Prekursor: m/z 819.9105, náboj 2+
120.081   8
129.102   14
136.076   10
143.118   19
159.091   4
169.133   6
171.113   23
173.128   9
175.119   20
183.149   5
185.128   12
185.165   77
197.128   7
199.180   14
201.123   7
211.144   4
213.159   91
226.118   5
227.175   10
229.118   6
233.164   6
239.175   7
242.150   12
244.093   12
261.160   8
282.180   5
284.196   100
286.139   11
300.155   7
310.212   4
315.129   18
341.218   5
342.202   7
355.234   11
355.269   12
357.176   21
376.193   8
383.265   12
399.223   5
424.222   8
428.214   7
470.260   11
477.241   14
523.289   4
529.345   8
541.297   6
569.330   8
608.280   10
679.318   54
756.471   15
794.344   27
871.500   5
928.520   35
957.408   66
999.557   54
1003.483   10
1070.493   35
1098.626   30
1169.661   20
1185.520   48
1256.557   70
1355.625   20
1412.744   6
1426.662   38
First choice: VIAVADIYDAMTSNR
ID confidence: 99%
Modified residues: none; Theoretical neutral mass: 1637.8083 Da; Precursor mass error: -1.1 ppm; Explained intensity: 69%; Bonds covered: 12 of 14; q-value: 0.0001; From protein: Metal dependent phosphohydrolase (Cthe_0898, A3DDV3); Protein positions: 243-257; Organism: Acetivibrio thermocellus
Interpreted peaks: 284.196 b3, 213.159 b2, 185.165 a2, 1256.557 y11, 957.408 y8, 679.318 y6, 1185.520 y10, 1426.662 y13, 1070.493 y9, 794.344 y7, 171.113 internal AV, 357.176 internal AVAD, 175.119 y1, 1355.625 y12, 143.118 internal AV-CO, 477.241 y4, 355.269 a4, 383.265 b4, 242.150 internal AVA, 185.128 internal IA, 355.234 internal IAVA, 286.139 internal VAD, 608.280 y5, 136.076 immonium Y, 569.330 b6, 376.193 y3, 300.155 internal ADI, 201.123 internal DI-CO, 229.118 internal DI, 399.223 internal VADI
Looks chimeric with: LLDQAVAGDNIGALLR/2 at m/z 819.96, with 227.175 b2, 342.202 b3, 470.260 b4, 529.345 y5, 541.297 b5, 756.471 y7, 871.500 y8, 928.520 y9, 999.557 y10, 1098.626 y11, 1169.661 y12, 1412.744 y14

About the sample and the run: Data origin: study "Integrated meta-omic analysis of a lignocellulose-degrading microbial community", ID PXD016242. Sample details: organism: SEM1b microbial consortium (Ruminiclostridium thermocellum, Coprothermobacter proteolyticus, Methanothermobacter thermautotrophicus and others); material: cells from culture; medium: spruce cellulose medium; time: 13 h. The protease here was trypsin. Fragmentation by HCD; spectra measured on Q Exactive.